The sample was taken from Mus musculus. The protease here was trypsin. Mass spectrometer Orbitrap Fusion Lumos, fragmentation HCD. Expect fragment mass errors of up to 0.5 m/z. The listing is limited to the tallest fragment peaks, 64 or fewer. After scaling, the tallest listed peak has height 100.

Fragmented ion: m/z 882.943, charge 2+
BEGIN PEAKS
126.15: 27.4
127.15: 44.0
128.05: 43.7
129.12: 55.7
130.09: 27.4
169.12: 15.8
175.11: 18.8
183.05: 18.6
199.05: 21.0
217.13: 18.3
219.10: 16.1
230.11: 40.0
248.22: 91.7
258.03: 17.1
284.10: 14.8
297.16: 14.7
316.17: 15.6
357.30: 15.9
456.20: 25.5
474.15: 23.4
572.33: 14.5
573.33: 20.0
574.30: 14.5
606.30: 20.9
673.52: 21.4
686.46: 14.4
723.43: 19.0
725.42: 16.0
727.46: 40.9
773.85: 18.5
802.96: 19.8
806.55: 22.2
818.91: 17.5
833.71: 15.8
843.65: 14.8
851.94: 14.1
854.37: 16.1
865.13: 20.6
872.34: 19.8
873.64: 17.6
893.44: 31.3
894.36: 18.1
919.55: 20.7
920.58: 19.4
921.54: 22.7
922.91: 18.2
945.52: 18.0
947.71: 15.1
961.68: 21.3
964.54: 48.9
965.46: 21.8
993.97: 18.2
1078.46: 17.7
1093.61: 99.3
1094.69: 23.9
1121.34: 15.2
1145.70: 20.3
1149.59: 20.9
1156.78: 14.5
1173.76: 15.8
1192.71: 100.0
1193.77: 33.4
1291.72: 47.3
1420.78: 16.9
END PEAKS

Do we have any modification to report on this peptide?
Modifications to report: none.

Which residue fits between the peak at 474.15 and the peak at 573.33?
The gap equals 99.18 and corresponds to valine (V), which has a residue mass of 99.07.

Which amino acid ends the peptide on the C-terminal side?
Arginine (R).

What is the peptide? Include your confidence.
1) SGLSEVVEASSLSWGTR (prob. 99%)

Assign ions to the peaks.
127.15	b2-H2O+
175.11	y1+
230.11	a3+
258.03	b3+
316.17	y3-NH3+
456.20	b5-H2O+
474.15	b5+
573.33	b6+
606.30	y5+
806.55	y7+
854.37	b9-H2O+
872.34	b9+
893.44	y8+
894.36	y8+ M+1
964.54	y9+
965.46	y9+ M+1
1093.61	y10+
1094.69	y10+ M+1
1192.71	y11+
1193.77	y11+ M+1
1291.72	y12+
1420.78	y13+

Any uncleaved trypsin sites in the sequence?
None.

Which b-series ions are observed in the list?
b3, b5, b6 and b9.

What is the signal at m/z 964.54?
That peak, m/z 964.54, is y9+: the last 9 residues (ASSLSWGTR), charge 1+.